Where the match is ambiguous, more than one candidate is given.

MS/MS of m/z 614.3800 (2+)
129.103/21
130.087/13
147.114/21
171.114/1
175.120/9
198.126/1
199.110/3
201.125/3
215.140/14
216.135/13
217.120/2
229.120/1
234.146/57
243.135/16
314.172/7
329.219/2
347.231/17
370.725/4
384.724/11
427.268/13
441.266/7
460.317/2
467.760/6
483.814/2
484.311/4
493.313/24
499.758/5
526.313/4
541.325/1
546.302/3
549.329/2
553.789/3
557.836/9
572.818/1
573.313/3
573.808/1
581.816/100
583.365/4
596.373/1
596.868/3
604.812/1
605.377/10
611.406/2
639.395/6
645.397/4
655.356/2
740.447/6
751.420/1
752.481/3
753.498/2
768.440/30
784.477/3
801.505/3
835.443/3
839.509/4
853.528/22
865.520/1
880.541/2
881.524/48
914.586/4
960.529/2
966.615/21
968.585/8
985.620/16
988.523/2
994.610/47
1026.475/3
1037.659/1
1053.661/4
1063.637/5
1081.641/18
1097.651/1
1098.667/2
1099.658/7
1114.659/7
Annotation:
147.114 → y1
234.146 → y2
347.231 → y3
460.317 → y4
645.397 → y6
801.505 → y7
914.586 → y8
985.620 → y9
493.313 → y9++
1114.659 → y10
557.836 → y10++
243.135 → b2
314.172 → b3
583.365 → b5
768.440 → b7
384.724 → b7++
881.524 → b8
441.266 → b8++
994.610 → b9
1081.641 → b10
541.325 → b10++
129.103 → y1-H2O
130.087 → y1-NH3
216.135 → y2-H2O
217.120 → y2-NH3
329.219 → y3-H2O
784.477 → y7-NH3
968.585 → y9-NH3
484.311 → y9-H2O++
751.420 → b7-NH3
1063.637 → b10-H2O
215.140 → a2
740.447 → a7
853.528 → a8
966.615 → a9
605.377 → precursor-H2O++
201.125 → internal LS
Ranking:
1. IEAIRGQILSK, high, 99%
Modified residues: none | Chemical formula: C54H98N16O16 | Mass error: +8.8 ppm | Matched intensity: 70% | Bond coverage: 9 of 10 | Order not fixed by the main ion series: G6-Q7

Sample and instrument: The biological source of the sample is Homo sapiens. Protease used: trypsin. Fragmentation mode: HCD.